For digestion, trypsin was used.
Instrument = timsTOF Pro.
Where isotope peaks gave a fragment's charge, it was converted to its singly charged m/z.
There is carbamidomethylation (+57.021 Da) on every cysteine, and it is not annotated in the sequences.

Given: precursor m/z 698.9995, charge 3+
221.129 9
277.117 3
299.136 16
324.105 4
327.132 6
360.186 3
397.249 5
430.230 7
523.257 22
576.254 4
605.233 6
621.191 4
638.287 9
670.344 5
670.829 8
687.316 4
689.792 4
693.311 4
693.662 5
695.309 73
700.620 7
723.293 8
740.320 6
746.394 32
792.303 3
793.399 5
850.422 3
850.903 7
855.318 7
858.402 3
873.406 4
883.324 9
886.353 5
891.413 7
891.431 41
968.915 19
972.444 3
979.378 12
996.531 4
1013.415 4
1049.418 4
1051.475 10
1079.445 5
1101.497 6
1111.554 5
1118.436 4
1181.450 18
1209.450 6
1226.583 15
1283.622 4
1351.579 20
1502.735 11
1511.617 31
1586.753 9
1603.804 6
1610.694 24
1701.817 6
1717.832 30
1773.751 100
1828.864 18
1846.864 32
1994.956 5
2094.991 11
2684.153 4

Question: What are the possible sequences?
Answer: TFENTYLN[Deamidated]DHLPHDIHK
Estimated probability: 0.99

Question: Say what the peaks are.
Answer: [(221.13, "a_2"), (397.25, "y_3"), (670.34, "y_11++"), (746.39, "y_6"), (793.40, "y_13-H2O++"), (850.42, "y_14-H2O++"), (850.90, "y_14-NH3++"), (996.53, "y_8"), (1111.55, "y_9"), (1226.58, "y_10"), (1502.74, "y_12"), (1586.75, "y_13-NH3"), (1603.80, "y_13"), (1717.83, "y_14"), (1828.86, "y_15-H2O"), (1846.86, "y_15"), (2094.99, "precursor")]